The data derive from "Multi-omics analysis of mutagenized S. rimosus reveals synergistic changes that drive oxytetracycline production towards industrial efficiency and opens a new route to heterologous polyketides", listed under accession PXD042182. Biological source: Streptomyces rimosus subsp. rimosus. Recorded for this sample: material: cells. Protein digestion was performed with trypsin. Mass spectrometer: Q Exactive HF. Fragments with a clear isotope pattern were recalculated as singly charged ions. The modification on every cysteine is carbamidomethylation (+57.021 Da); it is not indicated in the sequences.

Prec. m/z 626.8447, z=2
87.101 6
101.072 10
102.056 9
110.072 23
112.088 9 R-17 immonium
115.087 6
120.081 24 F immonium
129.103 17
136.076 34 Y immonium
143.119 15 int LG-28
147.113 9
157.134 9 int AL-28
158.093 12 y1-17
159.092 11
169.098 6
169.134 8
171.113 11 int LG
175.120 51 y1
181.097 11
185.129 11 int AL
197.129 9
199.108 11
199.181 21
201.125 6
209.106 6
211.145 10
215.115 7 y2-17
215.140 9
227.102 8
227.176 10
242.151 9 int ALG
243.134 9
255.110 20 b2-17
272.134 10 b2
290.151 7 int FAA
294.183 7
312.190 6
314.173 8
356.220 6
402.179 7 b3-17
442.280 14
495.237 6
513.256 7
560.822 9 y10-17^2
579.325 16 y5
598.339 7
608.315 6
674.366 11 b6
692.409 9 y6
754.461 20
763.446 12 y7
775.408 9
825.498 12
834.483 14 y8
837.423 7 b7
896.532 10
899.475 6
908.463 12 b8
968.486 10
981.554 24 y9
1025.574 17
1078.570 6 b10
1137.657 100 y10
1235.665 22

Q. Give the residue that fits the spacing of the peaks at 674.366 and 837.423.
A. Peak-to-peak difference 163.057; matches tyrosine (Y), residue mass 163.063.

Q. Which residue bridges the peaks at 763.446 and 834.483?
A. Peak-to-peak difference 71.037; matches alanine (A), residue mass 71.037.

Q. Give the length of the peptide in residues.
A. 11 residues long.

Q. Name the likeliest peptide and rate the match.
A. DRFAALYALGR - 99%

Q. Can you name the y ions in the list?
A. y1, y5, y6, y7, y8, y9 and y10.

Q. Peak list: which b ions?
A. b2, b6, b7, b8 and b10.

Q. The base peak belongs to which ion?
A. At m/z 1137.657 the ion is y10, which denotes the last 10 residues (RFAALYALGR), charge 1+.

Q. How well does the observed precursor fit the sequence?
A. Theory gives m/z 626.8435; the error is then +1.9 ppm.